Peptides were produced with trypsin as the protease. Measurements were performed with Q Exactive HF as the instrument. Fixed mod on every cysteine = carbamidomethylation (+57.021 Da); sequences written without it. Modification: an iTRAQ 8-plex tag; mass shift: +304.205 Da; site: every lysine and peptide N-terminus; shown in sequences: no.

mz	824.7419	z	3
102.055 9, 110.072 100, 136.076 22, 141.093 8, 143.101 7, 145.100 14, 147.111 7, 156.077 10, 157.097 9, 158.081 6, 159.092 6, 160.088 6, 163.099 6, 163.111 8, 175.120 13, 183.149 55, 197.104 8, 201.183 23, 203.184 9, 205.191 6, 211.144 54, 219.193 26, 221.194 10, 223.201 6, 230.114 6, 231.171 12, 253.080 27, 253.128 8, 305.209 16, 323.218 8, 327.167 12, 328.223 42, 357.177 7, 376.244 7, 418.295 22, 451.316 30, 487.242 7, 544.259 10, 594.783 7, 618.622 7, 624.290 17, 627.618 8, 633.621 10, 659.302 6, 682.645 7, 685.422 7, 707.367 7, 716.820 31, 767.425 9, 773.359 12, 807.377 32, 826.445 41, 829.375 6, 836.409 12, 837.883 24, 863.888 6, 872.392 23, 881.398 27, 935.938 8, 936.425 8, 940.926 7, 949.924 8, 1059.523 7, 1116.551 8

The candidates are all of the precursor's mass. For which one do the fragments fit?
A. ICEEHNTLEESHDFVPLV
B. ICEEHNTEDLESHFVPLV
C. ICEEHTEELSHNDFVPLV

The peptide is ICEEHNTEDLESHFVPLV (B).

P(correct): 99%
Labelled peaks:
y2: 231.171
y3: 328.223
b1: 418.295
b3: 707.367
b4: 836.409
b5++: 487.242
b6++: 544.259
b7++: 594.783
b8++: 659.302
b9++: 716.820
b10++: 773.359
b11++: 837.883
b12++: 881.398
b13++: 949.924
b11-NH3++: 829.375
b12-H2O++: 872.392
b13-H2O++: 940.926
immonium E: 102.055
immonium H: 110.072